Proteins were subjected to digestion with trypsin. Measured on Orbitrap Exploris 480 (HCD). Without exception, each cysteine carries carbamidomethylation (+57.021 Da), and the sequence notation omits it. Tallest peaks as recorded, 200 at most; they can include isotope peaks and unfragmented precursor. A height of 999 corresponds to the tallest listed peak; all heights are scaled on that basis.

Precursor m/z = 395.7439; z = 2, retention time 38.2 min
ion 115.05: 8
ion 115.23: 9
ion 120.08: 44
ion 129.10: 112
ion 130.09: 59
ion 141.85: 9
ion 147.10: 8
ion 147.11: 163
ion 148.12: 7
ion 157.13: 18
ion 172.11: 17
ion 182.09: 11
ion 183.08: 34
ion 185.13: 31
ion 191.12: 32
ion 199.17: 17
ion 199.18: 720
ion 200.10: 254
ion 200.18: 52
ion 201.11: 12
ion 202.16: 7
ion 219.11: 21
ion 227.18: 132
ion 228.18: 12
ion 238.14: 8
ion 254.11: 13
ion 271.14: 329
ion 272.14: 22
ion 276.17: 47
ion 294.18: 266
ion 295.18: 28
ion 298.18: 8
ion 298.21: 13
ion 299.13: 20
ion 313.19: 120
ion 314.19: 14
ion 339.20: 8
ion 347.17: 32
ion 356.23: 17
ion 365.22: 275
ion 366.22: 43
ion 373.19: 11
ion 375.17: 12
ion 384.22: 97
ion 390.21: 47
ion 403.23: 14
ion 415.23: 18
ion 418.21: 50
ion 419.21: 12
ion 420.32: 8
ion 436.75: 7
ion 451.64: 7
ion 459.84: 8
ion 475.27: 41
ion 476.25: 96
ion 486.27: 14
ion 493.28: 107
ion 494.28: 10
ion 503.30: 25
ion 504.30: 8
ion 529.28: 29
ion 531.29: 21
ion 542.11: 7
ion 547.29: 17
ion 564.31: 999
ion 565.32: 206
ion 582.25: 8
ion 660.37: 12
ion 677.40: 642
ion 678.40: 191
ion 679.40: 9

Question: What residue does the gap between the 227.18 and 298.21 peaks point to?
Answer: Here the gap is 71.03, a match for alanine (A) with its residue mass of 71.04.

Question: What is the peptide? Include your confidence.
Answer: ILAQAFK
Estimated probability: 0.99
Other possibilities: n/a

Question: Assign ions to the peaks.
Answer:
* 564.31 = y5
* 199.18 = a2
* 677.40 = y6
* 271.14 = internal AQA
* 365.22 = y3
* 294.18 = y2
* 200.10 = internal AQ
* 565.32 = y5 isotope
* 678.40 = y6 isotope
* 147.11 = y1
* 227.18 = b2
* 313.19 = internal LAQ
* 129.10 = y1-H2O
* 493.28 = y4
* 384.22 = internal LAQA
* 476.25 = y4-NH3
* 130.09 = y1-NH3
* 200.18 = a2 isotope
* 418.21 = internal AQAF
* 276.17 = y2-H2O
* 120.08 = immonium F
* 366.22 = y3 isotope
* 475.27 = y4-H2O
* 347.17 = internal QAF
* 191.12 = internal AF-CO
* 185.13 = internal LA
* 295.18 = y2 isotope
* 272.14 = internal AQA isotope
* 219.11 = internal AF
* 157.13 = internal LA-CO
* 172.11 = internal AQ-CO
* 547.29 = y5-NH3
* 314.19 = internal LAQ isotope
* 298.21 = b3
* 228.18 = b2 isotope
* 419.21 = internal AQAF isotope
* 201.11 = internal AQ isotope
* 660.37 = y6-NH3
* 494.28 = y4 isotope
* 679.40 = y6 2nd isotope
* 339.20 = y6++
* 148.12 = y1 isotope

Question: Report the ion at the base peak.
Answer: m/z 564.31 is due to y5, that is, the last 5 residues (AQAFK), charge 1+.

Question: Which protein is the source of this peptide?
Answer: Cruciferin CRU4 (CRU4, P33522, Brassica napus), residues 223 to 229 (not unique: other genes encoding it, 7).

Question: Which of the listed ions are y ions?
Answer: y1, y2, y3, y4, y5 and y6.

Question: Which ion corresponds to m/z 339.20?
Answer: Identity of m/z 339.20: y6++ - the last 6 residues (LAQAFK), charge 2+.